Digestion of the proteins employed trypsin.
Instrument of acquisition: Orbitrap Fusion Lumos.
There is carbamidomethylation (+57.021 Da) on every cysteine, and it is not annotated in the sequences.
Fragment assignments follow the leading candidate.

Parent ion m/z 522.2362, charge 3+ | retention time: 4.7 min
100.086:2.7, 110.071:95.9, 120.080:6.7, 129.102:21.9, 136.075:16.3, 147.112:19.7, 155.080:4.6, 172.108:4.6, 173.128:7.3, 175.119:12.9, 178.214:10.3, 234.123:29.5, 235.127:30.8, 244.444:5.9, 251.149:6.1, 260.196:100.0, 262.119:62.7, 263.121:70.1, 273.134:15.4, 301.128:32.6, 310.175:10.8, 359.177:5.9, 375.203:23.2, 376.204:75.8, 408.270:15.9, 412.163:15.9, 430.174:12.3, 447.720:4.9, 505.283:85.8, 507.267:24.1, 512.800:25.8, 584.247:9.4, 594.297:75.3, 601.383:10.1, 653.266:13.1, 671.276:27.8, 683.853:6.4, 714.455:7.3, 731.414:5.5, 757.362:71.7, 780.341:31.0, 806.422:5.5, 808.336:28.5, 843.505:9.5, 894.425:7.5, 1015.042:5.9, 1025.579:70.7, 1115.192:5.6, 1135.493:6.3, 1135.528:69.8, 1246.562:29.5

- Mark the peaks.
  175.119 y1 | 507.267 y5 | 594.297 y6 | 757.362 y7 | 894.425 y8 | 447.720 y8^2+ | 1135.528 y11 | 301.128 b2 | 430.174 b3 | 584.247 b5 | 671.276 b6 | 808.336 b7 | 1246.562 y12-H2O | 412.163 b3-H2O | 653.266 b6-H2O | 273.134 a2 | 780.341 a7 | 155.080 PG internal | 110.071 H immonium | 120.080 F immonium | 136.075 Y immonium

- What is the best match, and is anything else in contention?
  HYEPGSHYSGFAGR
Est. probability: 99%

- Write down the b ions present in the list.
  b2, b3, b5, b6 and b7.